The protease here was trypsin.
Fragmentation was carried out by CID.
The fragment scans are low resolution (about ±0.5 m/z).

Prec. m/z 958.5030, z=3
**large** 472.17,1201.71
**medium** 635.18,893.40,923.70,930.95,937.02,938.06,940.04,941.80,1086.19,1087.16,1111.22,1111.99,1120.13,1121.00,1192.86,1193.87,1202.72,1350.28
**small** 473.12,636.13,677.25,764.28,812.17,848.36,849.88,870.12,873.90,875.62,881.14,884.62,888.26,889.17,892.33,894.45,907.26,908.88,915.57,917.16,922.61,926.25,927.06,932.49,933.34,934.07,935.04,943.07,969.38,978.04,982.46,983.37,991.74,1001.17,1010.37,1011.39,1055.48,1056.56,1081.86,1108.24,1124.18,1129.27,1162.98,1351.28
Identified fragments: y4 (472.17), y4 isotope (473.12), y5 (635.18), y5 isotope (636.13), y6 (764.28), y14 2+ (812.17), b16 2+ (884.62), y7 (892.33), y16 2+ (932.49), b17 2+ (935.04), a9 or b18-H2O 2+ (982.46), b18 2+ (991.74), b9 (1010.37), b19 2+ (1055.48), b20-H2O 2+ (1111.22), b20 2+ (1120.13), y20 2+ (1124.18), b21 2+ (1201.71), b24 2+ (1350.28)
Peptide: [Carbamidomethyl]-GRQLDALAQQIATLC[Carbamidomethyl]ATLQEYPSIR
Certainty: 35%